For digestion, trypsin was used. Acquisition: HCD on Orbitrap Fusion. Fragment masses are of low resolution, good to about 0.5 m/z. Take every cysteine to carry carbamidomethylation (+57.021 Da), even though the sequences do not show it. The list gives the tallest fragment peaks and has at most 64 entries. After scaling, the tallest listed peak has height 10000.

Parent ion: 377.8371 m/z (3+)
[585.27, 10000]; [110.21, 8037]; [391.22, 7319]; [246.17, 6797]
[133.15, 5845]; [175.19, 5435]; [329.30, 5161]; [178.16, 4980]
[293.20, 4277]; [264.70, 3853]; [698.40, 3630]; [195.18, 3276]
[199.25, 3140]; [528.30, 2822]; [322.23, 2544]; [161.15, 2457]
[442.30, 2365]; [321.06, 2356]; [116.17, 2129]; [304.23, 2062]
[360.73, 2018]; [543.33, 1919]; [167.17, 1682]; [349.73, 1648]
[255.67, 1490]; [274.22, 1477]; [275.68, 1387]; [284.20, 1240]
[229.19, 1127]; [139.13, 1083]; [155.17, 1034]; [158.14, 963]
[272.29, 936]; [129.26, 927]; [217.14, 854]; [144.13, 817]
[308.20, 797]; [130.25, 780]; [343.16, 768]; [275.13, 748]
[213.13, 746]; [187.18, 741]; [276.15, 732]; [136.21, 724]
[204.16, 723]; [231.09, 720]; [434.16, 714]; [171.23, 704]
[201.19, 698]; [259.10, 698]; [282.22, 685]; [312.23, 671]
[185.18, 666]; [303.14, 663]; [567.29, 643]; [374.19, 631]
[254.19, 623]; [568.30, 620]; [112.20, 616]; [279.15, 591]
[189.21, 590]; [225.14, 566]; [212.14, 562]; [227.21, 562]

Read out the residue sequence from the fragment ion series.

With m/z 377.8371 and charge 3+, the precursor has a neutral mass of 1130.489 Da.

y ladder as read from the C-terminus, with water plus a proton (19.018) as the base:
y1 175.19: +156.17 = R
y2 304.23: +129.04 = E
y3 391.22: +86.99 = S
y4 528.30: +137.08 = H
y5 585.27: +56.97 = G
y6 698.40: +113.13 = L/I
Final y -> MH+: 433.10 = residues not identified by this step

b ions in order from the N-terminus, measured from a proton (1.007):
b2 321.06: +320.05 = possibly C(+57.02) + C(+57.02)
b3 434.16: +113.10 = L/I

These steps get as far as <320.05>LLGHSER, leaving the gaps open. Each L may be isoleucine.

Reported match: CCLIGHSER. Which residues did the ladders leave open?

320.05 Da is C(+57.02)C(+57.02), whose residues add up to 320.061.
Its calculated mass is 1130.496 Da, and the precursor gives 1130.489.

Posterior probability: 99%
Fragment ions:
* 110.21 = imm(H)
* 133.15 = a1
* 158.14 = y1-NH3
* 175.19 = y1
* 255.67 = y4-H2O^2+
* 264.70 = y4^2+
* 274.22 = b4^2+
* 284.20 = y5-H2O^2+
* 293.20 = y5^2+ or a2
* 304.23 = y2
* 321.06 = b2
* 349.73 = y6^2+
* 374.19 = y3-NH3
* 391.22 = y3
* 434.16 = b3
* 528.30 = y4
* 567.29 = y5-H2O
* 585.27 = y5
* 698.40 = y6